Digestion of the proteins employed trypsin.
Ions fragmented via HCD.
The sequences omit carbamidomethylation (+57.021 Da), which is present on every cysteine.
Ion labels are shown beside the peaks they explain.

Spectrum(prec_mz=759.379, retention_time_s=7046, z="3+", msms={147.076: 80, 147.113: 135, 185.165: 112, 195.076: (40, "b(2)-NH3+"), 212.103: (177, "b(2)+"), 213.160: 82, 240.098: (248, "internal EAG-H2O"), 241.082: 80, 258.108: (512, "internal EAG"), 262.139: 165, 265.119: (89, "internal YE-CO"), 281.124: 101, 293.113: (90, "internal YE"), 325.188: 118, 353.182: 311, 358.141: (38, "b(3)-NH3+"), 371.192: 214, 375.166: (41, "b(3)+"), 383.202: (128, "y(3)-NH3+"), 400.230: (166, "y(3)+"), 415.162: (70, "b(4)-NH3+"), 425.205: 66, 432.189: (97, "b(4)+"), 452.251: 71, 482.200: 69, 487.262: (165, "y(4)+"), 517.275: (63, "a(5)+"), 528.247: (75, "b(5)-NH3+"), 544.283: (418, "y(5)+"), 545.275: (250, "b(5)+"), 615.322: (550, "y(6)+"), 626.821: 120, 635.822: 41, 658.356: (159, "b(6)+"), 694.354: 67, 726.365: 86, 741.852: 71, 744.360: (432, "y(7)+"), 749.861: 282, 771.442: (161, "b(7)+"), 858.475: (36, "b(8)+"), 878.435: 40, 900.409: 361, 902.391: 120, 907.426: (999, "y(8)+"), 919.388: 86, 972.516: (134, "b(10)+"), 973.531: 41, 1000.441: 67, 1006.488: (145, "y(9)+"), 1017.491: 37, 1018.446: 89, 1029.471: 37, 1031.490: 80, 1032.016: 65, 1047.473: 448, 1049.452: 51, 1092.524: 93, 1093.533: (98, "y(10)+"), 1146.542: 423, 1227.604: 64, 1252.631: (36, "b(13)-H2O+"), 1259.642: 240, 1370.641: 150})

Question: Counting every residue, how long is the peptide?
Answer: 22 residues.

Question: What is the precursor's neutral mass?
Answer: 2275.115 Da, from (m/z − 1.00728) × 3.

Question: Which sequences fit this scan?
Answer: NPYGIILSGGPNSVYEAGSPQR (99%)

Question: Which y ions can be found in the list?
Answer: y3, y4, y5, y6, y7, y8, y9 and y10.

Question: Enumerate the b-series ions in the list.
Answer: b2, b3, b4, b5, b6, b7, b8 and b10.